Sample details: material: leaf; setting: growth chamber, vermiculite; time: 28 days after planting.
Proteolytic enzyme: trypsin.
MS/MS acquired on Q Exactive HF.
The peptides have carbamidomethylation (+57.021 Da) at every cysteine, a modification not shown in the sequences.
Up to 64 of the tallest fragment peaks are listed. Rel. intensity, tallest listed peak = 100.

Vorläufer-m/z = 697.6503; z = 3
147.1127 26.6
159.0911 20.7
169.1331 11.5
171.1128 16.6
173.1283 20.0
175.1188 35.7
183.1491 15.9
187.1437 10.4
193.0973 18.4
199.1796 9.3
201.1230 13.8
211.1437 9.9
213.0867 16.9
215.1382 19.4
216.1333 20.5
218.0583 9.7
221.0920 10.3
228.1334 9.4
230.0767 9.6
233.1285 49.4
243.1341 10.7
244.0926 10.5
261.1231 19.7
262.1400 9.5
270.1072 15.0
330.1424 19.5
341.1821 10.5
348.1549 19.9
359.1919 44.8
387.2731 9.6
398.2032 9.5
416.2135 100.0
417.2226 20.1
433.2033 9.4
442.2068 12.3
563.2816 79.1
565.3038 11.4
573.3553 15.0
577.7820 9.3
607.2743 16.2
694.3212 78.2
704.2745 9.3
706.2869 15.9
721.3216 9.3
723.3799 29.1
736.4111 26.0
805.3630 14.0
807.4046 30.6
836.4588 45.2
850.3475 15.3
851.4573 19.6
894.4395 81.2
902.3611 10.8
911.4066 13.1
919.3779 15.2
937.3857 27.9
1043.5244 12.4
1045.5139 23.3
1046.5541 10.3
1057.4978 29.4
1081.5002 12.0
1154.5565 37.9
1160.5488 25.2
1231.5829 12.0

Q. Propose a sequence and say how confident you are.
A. SKEFDNESPYSIMFGPDK
Reliability: 99%

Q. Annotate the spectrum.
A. y1 147.1127 | y2 262.1400 | y3 359.1919 | y4 416.2135 | y5 563.2816 | y6 694.3212 | y7 807.4046 | y8 894.4395 | y9 1057.4978 | y10 1154.5565 | y10^2+ 577.7820 | b2 216.1333 | b5 607.2743 | b6 721.3216 | b7 850.3475 | b8 937.3857 | y3-H2O 341.1821 | y4-H2O 398.2032 | b8-H2O 919.3779 | int. SI-CO 173.1283 | int. SI 201.1230 | int. PD 213.0867 | int. DN 230.0767 | int. PY-CO 233.1285 | int. NE 244.0926 | int. PY 261.1231 | int. GPD 270.1072 | int. SPY-H2O 330.1424 | int. SPY 348.1549

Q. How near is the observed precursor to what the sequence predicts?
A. theoretical_mz=697.6507; error=-0.6 ppm.

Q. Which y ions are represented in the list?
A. y1, y2, y3, y4, y5, y6, y7, y8, y9 and y10.

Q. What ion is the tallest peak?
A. mz=416.2135; ion=y4; description=the last 4 residues (GPDK), charge 1+

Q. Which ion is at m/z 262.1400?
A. The ion y2 accounts for m/z 262.1400: the last 2 residues (DK), charge 1+.